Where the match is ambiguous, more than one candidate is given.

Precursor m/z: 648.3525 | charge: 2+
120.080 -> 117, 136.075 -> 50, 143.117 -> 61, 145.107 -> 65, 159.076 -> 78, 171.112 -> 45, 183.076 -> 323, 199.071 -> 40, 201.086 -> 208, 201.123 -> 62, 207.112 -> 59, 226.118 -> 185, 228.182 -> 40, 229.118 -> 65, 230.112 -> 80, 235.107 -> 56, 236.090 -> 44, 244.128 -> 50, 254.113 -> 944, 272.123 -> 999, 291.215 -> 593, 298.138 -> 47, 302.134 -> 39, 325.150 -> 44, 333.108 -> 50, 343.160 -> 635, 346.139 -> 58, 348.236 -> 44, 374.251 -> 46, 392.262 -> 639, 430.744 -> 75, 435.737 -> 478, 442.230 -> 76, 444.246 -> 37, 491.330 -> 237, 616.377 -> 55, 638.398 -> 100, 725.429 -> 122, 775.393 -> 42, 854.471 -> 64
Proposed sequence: [Acetyl]-ASAAVESFVTK[iTRAQ4plex]
ID confidence: very high, 99%
Could also be: none
Molecular formula: C55[13C]3H94N13[15N]O19 | Mass error: +1.1 ppm | Intensity explained: 81% | Backbone bonds with an ion: 9 of 10 | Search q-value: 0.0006 | Taxon: Homo sapiens | Order taken from the database: A1-S2
Peak identities:
F immonium: 120.080
int AV-CO: 143.117
int SA: 159.076
int AV: 171.112
b2-H2O+: 183.076
b2+: 201.086
int VT: 201.123
int SF-CO: 207.112
int VE: 229.118
int SAA: 230.112
int SF: 235.107
a3+: 244.128
b3-H2O+: 254.113
b3+: 272.123
y1+: 291.215
b4-H2O+: 325.150
b4+: 343.160
y2-H2O+: 374.251
y2+: 392.262
b5+: 442.230
y3+: 491.330
y4+: 638.398
y5+: 725.429
y6+: 854.471

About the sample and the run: Sample from Homo sapiens. Sample conditions: strain: HCT116; material: cells; health: colorectal cancer; itraq mix: metastatic clone (116, 117) vs non-metastatic parent clone (114, 115). The proteins had been digested by trypsin. Instrument for these spectra: LTQ Orbitrap Velos.